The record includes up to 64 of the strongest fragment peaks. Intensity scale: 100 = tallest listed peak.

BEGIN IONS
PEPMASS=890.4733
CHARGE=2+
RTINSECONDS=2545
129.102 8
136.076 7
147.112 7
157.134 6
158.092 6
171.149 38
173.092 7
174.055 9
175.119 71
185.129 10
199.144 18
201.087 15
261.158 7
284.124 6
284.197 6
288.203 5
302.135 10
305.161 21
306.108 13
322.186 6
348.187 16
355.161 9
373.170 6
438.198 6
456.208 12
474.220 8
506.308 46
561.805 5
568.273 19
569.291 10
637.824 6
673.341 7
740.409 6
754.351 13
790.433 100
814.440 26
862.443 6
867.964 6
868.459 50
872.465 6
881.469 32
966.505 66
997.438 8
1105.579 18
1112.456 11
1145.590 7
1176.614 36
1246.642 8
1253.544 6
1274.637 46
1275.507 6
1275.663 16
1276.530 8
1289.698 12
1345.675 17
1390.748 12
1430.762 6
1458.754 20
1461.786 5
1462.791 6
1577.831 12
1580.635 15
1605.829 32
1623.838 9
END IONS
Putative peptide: AETATIARPYAEALFR - very strong, 99%
Modified residues: none
Calculated monoisotopic mass: 1778.9315 Da
Intensity explained: 70%
Taxon: Cupriavidus necator
Measured neutral mass: 1778.932 Da
Residues the ladder does not order: A1-E2, I6-A7, P9-A11
Ion assignments:
136.076: Y immonium
157.134: IA-CO internal
158.092: y1-NH3+
173.092: a2+
175.119: y1+
185.129: IA internal
201.087: b2+
261.158: LF internal
284.124: b3-H2O+
302.135: b3+
305.161: y2-NH3+
322.186: y2+
355.161: b4-H2O+
373.170: b4+
456.208: b5-H2O+
474.220: b5+
506.308: y4+
561.805: y9++
569.291: b6-H2O+
637.824: b12++
673.341: b13++
790.433: y14++
814.440: b8+
881.469: precursor-H2O++
966.505: y8+
1105.579: y9-NH3+
1145.590: b11+
1176.614: y10-NH3+
1246.642: a12+
1274.637: b12+
1289.698: y11-NH3+
1345.675: b13+
1390.748: y12-NH3+
1430.762: a14+
1458.754: b14+
1461.786: y13-NH3+
1462.791: y13-NH3+ 13C
1577.831: a15+
1605.829: b15+

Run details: Sample species: Cupriavidus necator H16. Sample conditions: strain: H16 (DSM 428); genome: GCA_000009285.2; material: whole cells; setting: chemostat steady state; medium: minimal medium, ammonium limitation (fructose carbon source); dilution rate: 0.20 per hour. The proteins were cleaved with trypsin. For these measurements the instrument was Q Exactive HF and fragmentation was done by HCD.